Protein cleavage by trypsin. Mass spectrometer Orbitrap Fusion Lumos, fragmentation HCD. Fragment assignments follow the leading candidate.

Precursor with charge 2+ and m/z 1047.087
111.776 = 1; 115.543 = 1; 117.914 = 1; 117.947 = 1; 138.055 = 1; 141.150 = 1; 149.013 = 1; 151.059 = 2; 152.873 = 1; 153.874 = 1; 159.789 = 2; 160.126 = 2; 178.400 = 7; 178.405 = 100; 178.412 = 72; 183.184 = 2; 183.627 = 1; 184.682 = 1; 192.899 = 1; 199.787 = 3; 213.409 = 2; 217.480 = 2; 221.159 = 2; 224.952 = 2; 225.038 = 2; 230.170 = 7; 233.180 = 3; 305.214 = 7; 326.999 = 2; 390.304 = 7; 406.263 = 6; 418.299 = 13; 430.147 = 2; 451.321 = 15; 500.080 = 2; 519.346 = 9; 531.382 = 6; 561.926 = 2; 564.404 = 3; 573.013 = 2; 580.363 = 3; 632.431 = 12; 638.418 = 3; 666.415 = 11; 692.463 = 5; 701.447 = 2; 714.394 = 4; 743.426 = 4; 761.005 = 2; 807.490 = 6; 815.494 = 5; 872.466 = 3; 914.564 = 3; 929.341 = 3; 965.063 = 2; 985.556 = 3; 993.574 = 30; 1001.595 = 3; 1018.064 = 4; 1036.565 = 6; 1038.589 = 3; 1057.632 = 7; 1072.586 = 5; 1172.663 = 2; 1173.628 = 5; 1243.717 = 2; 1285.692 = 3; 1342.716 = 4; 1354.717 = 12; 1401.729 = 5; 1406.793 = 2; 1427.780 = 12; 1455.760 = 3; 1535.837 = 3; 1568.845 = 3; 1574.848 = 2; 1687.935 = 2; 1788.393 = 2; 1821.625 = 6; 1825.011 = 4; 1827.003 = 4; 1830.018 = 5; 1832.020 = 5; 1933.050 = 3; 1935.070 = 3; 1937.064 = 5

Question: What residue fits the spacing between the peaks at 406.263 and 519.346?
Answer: A gap of 113.083 fits leucine or isoleucine (L/I), residue mass 113.084.

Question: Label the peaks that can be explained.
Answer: y1+ at 451.321, y2+ at 564.404, y3+ at 692.463, y4+ at 807.490, y6+ at 1057.632, y7+ at 1172.663, y10+ at 1427.780, y10++ at 714.394, y11+ at 1574.848, y12+ at 1687.935, b1+ at 406.263, b2+ at 519.346, b3+ at 666.415, b7+ at 1036.565, b8+ at 1173.628, b10+ at 1401.729, a3+ at 638.418, precursor-NH3++ at 1038.589, tag ion at 305.214

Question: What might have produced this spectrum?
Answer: [TMTpro]-TLFPGTDHIDQLK[TMTpro] (probable, 90%)

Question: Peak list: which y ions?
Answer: y1, y2, y3, y4, y6, y7, y10, y11 and y12.

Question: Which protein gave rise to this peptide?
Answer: Mitogen-activated protein kinase 14 (MAPK14, Q16539), residues 221 to 233.

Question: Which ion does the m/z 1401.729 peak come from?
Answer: What appears at m/z 1401.729 is b10+, namely the first 10 residues (TLFPGTDHID), charge 1+.